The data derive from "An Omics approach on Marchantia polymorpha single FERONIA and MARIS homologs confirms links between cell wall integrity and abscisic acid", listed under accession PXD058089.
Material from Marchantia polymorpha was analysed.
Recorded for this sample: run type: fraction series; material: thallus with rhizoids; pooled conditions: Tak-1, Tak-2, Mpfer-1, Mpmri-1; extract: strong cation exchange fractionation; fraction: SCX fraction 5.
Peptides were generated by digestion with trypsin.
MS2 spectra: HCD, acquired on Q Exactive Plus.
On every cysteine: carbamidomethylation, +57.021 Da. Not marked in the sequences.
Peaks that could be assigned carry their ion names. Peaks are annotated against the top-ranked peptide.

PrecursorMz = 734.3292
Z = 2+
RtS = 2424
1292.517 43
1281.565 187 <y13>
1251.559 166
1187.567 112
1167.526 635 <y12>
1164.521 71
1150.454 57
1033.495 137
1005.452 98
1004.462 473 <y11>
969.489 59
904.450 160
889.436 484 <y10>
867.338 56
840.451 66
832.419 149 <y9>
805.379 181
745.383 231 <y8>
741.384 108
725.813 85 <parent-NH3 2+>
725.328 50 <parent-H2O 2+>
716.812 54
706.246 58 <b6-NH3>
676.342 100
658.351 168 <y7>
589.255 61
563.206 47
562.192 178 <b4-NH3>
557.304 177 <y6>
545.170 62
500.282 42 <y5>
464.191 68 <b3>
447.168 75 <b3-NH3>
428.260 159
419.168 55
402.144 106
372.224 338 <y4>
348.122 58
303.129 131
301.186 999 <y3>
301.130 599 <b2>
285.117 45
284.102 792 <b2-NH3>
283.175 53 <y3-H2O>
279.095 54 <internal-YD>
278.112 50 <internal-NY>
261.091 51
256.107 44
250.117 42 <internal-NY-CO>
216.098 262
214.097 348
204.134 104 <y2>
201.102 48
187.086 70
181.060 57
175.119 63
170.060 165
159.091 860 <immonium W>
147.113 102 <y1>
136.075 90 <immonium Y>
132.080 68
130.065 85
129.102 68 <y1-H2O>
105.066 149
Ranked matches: {"WNYDGSSTGQAPGK": "almost certain, 99%"}
Modified residues: none; Chemical formula: C63H90N18O23; Intensity explained: 67%